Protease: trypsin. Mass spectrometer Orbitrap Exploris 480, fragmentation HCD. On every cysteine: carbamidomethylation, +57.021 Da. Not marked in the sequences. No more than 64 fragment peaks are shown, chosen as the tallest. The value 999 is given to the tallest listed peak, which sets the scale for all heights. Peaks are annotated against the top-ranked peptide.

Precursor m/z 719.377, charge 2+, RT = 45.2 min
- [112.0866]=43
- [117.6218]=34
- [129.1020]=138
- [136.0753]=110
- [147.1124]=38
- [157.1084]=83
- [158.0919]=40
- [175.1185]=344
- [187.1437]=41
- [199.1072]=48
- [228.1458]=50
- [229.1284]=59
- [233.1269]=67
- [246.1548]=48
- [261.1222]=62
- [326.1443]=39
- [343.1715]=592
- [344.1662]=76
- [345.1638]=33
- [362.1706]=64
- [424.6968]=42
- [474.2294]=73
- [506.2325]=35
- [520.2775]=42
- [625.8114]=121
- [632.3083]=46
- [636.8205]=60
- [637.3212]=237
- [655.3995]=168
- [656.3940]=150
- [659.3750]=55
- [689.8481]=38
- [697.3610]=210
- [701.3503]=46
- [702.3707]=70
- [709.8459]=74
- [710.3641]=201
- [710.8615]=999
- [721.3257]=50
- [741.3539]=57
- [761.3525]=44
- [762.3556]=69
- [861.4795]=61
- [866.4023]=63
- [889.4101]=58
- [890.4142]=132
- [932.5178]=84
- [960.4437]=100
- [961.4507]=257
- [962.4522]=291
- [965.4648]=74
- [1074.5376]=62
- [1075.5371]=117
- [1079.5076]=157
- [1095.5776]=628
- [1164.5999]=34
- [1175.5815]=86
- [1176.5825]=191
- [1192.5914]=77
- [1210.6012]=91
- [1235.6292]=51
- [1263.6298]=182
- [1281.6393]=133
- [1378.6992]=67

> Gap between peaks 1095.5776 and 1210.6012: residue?
Spacing 115.0236 -> aspartate (D), residue mass 115.0269.

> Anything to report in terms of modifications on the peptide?
No, there is none to report.

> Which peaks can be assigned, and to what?
- 175.1185: y1 +R
- 246.1548: y2 +A
- 861.4795: y8
- 932.5178: y9 +A
- 1095.5776: y10 +Y
- 1210.6012: y11 +D
- 1281.6393: y12 +A
- 228.1458: b2 +RA
- 343.1715: b3 +D
- 506.2325: b4 +Y
- 866.4023: b8
- 965.4648: b9 +V
- 1079.5076: b10 +N
- 1192.5914: b11 +I
- 1263.6298: b12 +A
- 157.1084: y1-18
- 158.0919: y1-17
- 229.1284: y2-17
- 326.1443: b3-17
- 424.6968: b8-18(2+)
- 474.2294: b9-18(2+)
- 1164.5999: a11
- 1235.6292: a12
- 710.3641: p-18(2+)
- 710.8615: p-17(2+)
- 112.0866: immonium R-17
- 136.0753: immonium Y

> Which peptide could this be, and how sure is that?
RADYASTTVNIAR
Chance of being right: 0.99
Could also be: none close
Likely interfering peptide: YPTIAQENGTQGR/2 at m/z 717.85, with b2 261.1222, b3 362.1706, y6 632.3083, y7 761.3525, y8 889.4101, y9 960.4437